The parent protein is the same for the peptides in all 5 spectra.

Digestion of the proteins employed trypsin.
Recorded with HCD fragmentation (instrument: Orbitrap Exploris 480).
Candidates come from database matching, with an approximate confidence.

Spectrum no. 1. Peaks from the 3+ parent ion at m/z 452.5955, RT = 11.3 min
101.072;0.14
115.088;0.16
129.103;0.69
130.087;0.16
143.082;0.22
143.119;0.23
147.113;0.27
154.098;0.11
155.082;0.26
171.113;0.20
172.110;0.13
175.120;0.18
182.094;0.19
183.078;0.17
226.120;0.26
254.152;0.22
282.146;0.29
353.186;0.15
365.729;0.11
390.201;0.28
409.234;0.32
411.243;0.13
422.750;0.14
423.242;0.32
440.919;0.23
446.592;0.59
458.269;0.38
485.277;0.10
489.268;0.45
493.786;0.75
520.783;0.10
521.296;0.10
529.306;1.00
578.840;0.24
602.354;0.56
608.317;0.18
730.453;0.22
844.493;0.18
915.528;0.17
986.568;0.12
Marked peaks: 147.113 is y1+ +K; 390.201 is y3+ +NE; 489.268 is y4+ +V; 602.354 is y5+ +L; 730.453 is y6+ +K; 365.729 is y6++; 844.493 is y7+ +N; 422.750 is y7++; 915.528 is y8+ +A; 458.269 is y8++; 986.568 is y9+ +A; 493.786 is y9++; 529.306 is y10++ +A; 578.840 is y11++ +V; 129.103 is y1-H2O+; 130.087 is y1-NH3+; 485.277 is y9-NH3++; 182.094 is b2-H2O+; 183.078 is b2-NH3+; 282.146 is b3-NH3+; 353.186 is b4-NH3+; 423.242 is b5-H2O+; 608.317 is b7-H2O+; 101.072 is a1+; 172.110 is a2+; 446.592 is p-H2O+++; 115.088 is int(AA-CO); 143.082 is int(AA); 143.119 is int(AV-CO); 171.113 is int(AV)
Top hit: QAVAAANKLVNEK, 0.99

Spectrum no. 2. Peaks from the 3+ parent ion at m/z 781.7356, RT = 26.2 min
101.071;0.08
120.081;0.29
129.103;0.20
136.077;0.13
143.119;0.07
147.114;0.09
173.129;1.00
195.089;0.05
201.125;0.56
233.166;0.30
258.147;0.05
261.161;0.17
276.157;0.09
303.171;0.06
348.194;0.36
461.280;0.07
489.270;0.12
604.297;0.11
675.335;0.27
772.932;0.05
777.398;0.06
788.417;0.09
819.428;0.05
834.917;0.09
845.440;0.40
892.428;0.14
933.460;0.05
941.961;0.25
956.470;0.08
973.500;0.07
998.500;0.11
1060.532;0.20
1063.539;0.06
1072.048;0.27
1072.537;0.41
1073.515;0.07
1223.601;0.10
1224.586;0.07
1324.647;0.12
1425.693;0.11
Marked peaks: 147.114 is y1+ +K; 276.157 is y2+ +E; 489.270 is y4+ +NV; 604.297 is y5+ +D; 675.335 is y6+ +A; 788.417 is y7+ +L; 845.440 is y8+ +G; 973.500 is y9+ +Q; 1060.532 is y10+ +S; 1223.601 is y11+ +Y; 1324.647 is y12+ +T; 1425.693 is y13+ +T; 777.398 is y14++ +K; 892.428 is y16++ +DD; 941.961 is y17++ +V; 998.500 is y18++ +I; 201.125 is b2+ +TV; 348.194 is b3+ +F; 461.280 is b4+ +I; 129.103 is y1-H2O+; 258.147 is y2-H2O+; 956.470 is y9-NH3+; 173.129 is a2+; 233.166 is int(FI-CO); 261.161 is int(FI); 101.071 is Imm-Q; 120.081 is Imm-F; 136.077 is Imm-Y
Top hit: TVFIVDDKTTYSQGLADNVEK, 0.99

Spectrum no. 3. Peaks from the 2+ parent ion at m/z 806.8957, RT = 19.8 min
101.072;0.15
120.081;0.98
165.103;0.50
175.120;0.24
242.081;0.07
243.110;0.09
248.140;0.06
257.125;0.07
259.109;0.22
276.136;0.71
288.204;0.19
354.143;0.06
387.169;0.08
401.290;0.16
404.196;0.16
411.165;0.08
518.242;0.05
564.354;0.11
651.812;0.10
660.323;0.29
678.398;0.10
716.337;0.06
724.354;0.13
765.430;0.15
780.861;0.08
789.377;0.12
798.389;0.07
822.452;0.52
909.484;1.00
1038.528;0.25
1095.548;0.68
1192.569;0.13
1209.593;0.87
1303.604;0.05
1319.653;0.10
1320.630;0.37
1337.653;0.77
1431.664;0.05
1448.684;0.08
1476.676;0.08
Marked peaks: 175.120 is y1+ +R; 288.204 is y2+ +I; 401.290 is y3+ +I; 564.354 is y4+ +Y; 678.398 is y5+ +N; 765.430 is y6+ +S; 822.452 is y7+ +G; 909.484 is y8+ +S; 1038.528 is y9+ +E; 1095.548 is y10+ +G; 1209.593 is y11+ +N; 1337.653 is y12+ +Q; 276.136 is b2+ +FQ; 404.196 is b3+ +Q; 518.242 is b4+ +N; 1192.569 is y11-NH3+; 1319.653 is y12-H2O+; 1320.630 is y12-NH3+; 660.323 is y12-H2O++; 1448.684 is y13-NH3+; 724.354 is y13-H2O++; 259.109 is b2-NH3+; 387.169 is b3-NH3+; 248.140 is a2+; 798.389 is p-NH3++; 243.110 is int(QN); 257.125 is int(QQ); 101.072 is Imm-Q; 120.081 is Imm-F
Top hit: FQQNGESGSNYIIR, 0.99

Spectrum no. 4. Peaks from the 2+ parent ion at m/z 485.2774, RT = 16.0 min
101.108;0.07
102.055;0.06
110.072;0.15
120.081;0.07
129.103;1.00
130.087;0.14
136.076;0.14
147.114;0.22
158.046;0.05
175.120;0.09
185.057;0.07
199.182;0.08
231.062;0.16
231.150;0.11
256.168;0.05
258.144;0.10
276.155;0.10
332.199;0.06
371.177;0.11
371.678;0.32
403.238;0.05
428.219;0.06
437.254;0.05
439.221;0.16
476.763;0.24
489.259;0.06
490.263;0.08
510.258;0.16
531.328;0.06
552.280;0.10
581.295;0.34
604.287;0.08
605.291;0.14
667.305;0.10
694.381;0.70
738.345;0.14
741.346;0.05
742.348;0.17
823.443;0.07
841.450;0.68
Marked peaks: 147.114 is y1+ +K; 276.155 is y2+ +E; 439.221 is y3+ +Y; 510.258 is y4+ +A; 581.295 is y5+ +A; 841.450 is y7+ +FL; 531.328 is b5+; 823.443 is b7+ +YE; 129.103 is y1-H2O+; 130.087 is y1-NH3+; 258.144 is y2-H2O+; 101.108 is a1+; 476.763 is p-NH3++; 256.168 is int(LAA); 332.199 is int(FLA); 403.238 is int(FLAA); 102.055 is Imm-E; 120.081 is Imm-F; 136.076 is Imm-Y
Top hit: KFLAAYEK, 0.99

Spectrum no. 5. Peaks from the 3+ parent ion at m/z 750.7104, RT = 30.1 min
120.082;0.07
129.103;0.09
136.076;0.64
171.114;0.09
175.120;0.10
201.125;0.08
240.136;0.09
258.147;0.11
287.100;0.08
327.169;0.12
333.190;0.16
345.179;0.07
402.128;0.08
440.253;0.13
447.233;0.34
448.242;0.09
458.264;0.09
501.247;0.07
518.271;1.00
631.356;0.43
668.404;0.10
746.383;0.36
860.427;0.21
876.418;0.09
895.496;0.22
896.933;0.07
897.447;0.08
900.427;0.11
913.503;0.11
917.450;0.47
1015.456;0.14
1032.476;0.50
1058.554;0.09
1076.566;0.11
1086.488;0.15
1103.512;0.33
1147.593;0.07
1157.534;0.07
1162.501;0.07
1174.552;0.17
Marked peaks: 175.120 is y1+ +R; 333.190 is y3+ +GT; 447.233 is y4+ +N; 518.271 is y5+ +A; 631.356 is y6+ +I; 746.383 is y7+ +D; 860.427 is y8+ +N; 917.450 is y9+ +G; 1032.476 is y10+ +D; 1103.512 is y11+ +A; 1174.552 is y12+ +A; 896.933 is y18++; 171.114 is b2+ +IG; 258.147 is b3+ +S; 458.264 is b5+ +LS; 668.404 is b7+ +PL; 913.503 is b10+ +TGS; 1076.566 is b11+ +Y; 501.247 is y5-NH3+; 900.427 is y9-NH3+; 1015.456 is y10-NH3+; 1086.488 is y11-NH3+; 1157.534 is y12-NH3+; 240.136 is b3-H2O+; 440.253 is b5-H2O+; 895.496 is b10-H2O+; 1058.554 is b11-H2O+; 201.125 is int(SL); 287.100 is int(DGN); 345.179 is int(GSLS); 402.128 is int(DGND); 136.076 is Imm-Y
Top hit: IGSLSPLTGSYAADGNDIANGTR, 0.95

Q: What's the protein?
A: Branched-chain amino acid ABC transporter substrate-binding protein (C3Y92_19645, A0A4P6HPU2, Solidesulfovibrio carbinolicus).

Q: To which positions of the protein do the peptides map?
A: IGSLSPLTGSYAADGNDIANGTR (27-49), QAVAAANKLVNEK (80-92), TVFIVDDKTTYSQGLADNVEK (163-183), KFLAAYEK (284-291), FQQNGESGSNYIIR (342-355).

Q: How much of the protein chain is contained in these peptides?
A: Covered: 79 of 374 residues = 21%.